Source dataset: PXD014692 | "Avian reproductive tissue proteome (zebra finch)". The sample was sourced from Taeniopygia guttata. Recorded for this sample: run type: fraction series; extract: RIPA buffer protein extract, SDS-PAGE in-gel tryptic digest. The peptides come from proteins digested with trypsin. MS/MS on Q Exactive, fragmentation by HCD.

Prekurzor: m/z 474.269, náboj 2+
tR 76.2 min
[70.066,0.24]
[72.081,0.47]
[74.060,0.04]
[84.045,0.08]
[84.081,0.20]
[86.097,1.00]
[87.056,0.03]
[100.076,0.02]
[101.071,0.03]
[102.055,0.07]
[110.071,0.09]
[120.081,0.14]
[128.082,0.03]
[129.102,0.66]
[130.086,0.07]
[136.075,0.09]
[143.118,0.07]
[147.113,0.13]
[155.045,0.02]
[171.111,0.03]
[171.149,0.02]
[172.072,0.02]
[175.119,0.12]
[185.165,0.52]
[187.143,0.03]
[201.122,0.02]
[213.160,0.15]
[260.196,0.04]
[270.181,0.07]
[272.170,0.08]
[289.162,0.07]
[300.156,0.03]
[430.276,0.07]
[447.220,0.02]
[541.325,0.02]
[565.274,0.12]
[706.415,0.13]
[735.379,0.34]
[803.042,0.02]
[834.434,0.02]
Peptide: LVGIFENR (confident)
Molecular formula: C43H70N12O12 | Share of listed intensity explained: 61% | Protein: diphosphoinositol-polyphosphate diphosphatase (NUDT3, A0A674HHC5) | Protein's organism: Taeniopygia guttata
Ion assignments: L/I immonium (86.097) | a2+ (185.165) | V immonium (72.081) | y6+ (735.379) | b2+ (213.160) | F immonium (120.081) | y4+ (565.274) | y1+ (175.119) | E-H2O immonium (84.045) | y2+ (289.162) | E immonium (102.055) | internal GI-CO (143.118) | b3+ (270.181) | N immonium (87.056) | internal GI (171.111) | internal GIFE (447.220)